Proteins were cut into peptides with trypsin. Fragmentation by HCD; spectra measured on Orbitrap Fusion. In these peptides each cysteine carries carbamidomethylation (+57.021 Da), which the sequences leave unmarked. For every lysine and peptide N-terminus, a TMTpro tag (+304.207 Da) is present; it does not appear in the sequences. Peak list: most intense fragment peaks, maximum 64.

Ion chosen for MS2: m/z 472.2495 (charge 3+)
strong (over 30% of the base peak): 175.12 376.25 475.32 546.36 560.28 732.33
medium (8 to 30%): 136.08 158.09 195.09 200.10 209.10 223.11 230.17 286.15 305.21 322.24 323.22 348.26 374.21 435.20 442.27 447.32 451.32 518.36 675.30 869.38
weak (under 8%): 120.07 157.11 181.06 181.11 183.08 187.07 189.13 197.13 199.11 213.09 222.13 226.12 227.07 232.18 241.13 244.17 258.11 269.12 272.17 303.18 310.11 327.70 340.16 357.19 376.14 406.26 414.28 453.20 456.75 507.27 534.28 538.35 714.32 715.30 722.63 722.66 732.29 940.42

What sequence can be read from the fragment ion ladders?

A precursor at m/z 472.2495 with charge 3+ means a neutral mass of 1413.727 Da.

y series, C-terminal residue first, counted from water plus a proton (19.018):
y1 175.12: +156.10 = R
y2 303.18: +128.06 = Q
y3 374.21: +71.03 = A
y ion 560.28: +186.07 = a mass that would fit W, or A + D, or E + G
y ion 675.30: +115.02 = D
y ion 732.33: +57.03 = G
y ion 869.38: +137.05 = H
y ion 940.42: +71.04 = A
End of the y ladder to MH+: 474.31 = a mass that would fit A + V, or G + L/I, after taking off the terminal +304.21

b series from the N-terminal end, starting value H+ (1.007):
b1 376.25: +375.24 = A with the terminal +304.21
b2 475.32: +99.07 = V
b3 546.36: +71.04 = A

So far the sequence reads AVAHGD{186.07}AQR, with masses in place of the unread parts.

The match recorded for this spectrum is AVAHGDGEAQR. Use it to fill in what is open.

186.07 Da is GE, whose residues add up to 186.064.
Calculated mass 1413.729 Da; observed 1413.727 Da.

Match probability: 99%
Peak assignments: 175.12 is y1 | 303.18 is y2 | 374.21 is y3 | 560.28 is y5 | 675.30 is y6 | 732.33 is y7 | 869.38 is y8 | 435.20 is y8 2+ | 940.42 is y9 | 376.25 is b1 | 475.32 is b2 | 546.36 is b3 | 456.75 is b7 2+ | 157.11 is y1-H2O | 158.09 is y1-NH3 | 286.15 is y2-NH3 | 357.19 is y3-NH3 | 714.32 is y7-H2O | 715.30 is y7-NH3 | 348.26 is a1 | 447.32 is a2 | 518.36 is a3 | 181.11 is int AH-CO | 187.07 is int GE | 195.09 is int HG | 200.10 is int AQ | 209.10 is int AH | 258.11 is int GEA | 310.11 is int HGD | 305.21 is intact tag